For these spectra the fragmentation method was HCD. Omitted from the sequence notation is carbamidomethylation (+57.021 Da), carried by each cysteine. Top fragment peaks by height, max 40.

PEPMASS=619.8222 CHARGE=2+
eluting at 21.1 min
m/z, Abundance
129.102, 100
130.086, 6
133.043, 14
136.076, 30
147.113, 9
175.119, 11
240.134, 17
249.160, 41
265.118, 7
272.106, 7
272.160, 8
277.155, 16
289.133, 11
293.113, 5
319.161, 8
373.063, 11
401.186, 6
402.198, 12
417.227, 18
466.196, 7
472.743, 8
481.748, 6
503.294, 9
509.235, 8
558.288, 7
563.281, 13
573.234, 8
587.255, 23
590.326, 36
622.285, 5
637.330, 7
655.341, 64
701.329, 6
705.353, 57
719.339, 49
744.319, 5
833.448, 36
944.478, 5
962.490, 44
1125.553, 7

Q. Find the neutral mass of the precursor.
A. 1237.630 Da. Working: subtract the proton mass 1.00728 from the m/z, then multiply by 2.

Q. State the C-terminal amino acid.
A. Arginine [R].

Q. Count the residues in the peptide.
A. Its length is 11 residues.

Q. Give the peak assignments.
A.
* 175.119 = y1 +R
* 503.294 = y5
* 590.326 = y6 +S
* 705.353 = y7 +D
* 833.448 = y8 +K
* 417.227 = y8 2+
* 962.490 = y9 +E
* 481.748 = y9 2+
* 1125.553 = y10 +Y
* 563.281 = y10 2+
* 277.155 = b2 +LY
* 944.478 = y9-H2O
* 472.743 = y9-H2O 2+
* 249.160 = a2
* 265.118 = internal YE-CO
* 293.113 = internal YE
* 136.076 = Imm-Y

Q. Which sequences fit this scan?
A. LYEKDSSVAAR
Certainty: 99%
Close rivals: none found

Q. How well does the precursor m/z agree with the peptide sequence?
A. By calculation the m/z is 619.8224, which means an error of -0.3 ppm.